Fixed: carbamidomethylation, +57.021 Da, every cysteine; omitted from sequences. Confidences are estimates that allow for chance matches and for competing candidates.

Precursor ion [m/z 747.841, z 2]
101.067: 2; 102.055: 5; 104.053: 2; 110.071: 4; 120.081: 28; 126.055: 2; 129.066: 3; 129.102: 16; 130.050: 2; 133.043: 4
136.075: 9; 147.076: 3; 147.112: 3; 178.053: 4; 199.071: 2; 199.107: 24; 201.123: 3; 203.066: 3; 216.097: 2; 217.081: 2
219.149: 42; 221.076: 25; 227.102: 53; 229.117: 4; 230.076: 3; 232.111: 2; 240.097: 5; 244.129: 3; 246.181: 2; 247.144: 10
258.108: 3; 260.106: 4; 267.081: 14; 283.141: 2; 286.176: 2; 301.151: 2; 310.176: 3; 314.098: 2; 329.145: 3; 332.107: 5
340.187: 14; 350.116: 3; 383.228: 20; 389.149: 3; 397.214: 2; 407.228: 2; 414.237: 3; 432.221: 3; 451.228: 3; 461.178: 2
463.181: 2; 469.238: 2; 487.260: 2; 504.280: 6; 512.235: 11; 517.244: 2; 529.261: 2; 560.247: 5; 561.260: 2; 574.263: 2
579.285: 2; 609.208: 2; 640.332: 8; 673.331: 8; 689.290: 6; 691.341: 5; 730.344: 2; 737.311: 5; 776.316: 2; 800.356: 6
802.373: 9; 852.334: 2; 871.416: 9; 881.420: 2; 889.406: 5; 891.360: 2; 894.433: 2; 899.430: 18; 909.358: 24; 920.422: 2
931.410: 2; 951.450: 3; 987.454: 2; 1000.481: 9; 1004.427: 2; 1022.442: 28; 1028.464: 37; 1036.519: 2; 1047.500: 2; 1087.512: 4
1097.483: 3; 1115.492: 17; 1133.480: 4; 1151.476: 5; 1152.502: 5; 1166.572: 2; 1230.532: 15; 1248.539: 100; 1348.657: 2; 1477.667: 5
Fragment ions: 221.076 (y2 +SD), 350.116 (y3 +E), 609.208 (y5 +CV), 737.311 (y6 +K), 852.334 (y7 +D), 909.358 (y8 +G), 1022.442 (y9 +I), 1151.476 (y10 +E), 1248.539 (y11 +P), 247.144 (b2 +FV), 203.066 (y2-H2O), 332.107 (y3-H2O), 891.360 (y8-H2O), 1004.427 (y9-H2O), 1133.480 (y10-H2O), 1230.532 (y11-H2O), 219.149 (a2), 301.151 (int GDK), 340.187 (int PEI), 389.149 (int CVE), 461.178 (int GDKC), 512.235 (int PEIGD), 517.244 (int KCVE), 640.332 (int PEIGDK), 102.055 (E immonium), 120.081 (F immonium), 133.043 (C(cam) immonium)
Possible sequences: {"FVPEIGDKCVESD": "firm"}
Formula: C64H99N15O24S; Bond coverage: 9 of 12; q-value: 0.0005; Protein: Odorant-binding protein 2a (Obp2a, Q8K1H9); Taxon: Mus musculus; Observed mass: 1493.667 Da
Probably co-isolated: GGDLSNGSDLFGGNGK (2+), giving 147.112 (y1), 230.076 (b3), 432.221 (y5), 579.285 (y6), 894.433 (y9), 951.450 (y10)

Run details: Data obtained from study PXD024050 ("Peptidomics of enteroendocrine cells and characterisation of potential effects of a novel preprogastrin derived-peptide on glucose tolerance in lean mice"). Sample from Mus musculus. These peptides were analyzed without prior protease digestion. Recorded on Q Exactive.